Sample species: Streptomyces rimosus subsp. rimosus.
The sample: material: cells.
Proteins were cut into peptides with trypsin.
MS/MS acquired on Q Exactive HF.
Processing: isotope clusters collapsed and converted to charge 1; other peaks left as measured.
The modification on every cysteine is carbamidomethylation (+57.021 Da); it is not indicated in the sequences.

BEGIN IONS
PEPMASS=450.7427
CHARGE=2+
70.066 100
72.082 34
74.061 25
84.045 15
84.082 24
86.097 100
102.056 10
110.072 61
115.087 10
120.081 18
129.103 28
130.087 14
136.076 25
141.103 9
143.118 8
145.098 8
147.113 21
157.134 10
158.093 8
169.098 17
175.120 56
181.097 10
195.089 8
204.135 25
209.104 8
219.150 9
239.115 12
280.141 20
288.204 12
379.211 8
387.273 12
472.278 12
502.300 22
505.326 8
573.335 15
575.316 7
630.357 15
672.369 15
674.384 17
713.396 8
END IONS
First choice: EPTADVLR
Confidence: confident
Not ruled out: n/a
Intensity explained: 50%
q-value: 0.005
From protein: 1-acyl-sn-glycerol-3-phosphate acyltransferase (plsC2, A0ABY3YYE6)
Location: 197-204
Neutral mass: 899.471 Da
Ion assignments: {"70.066": "immonium P", "72.082": "immonium V", "74.061": "immonium T", "84.045": "immonium E-H2O", "86.097": "immonium L/I", "102.056": "a1", "158.093": "y1-NH3", "175.120": "y1", "288.204": "y2", "387.273": "y3", "502.300": "y4", "573.335": "y5", "674.384": "y6"}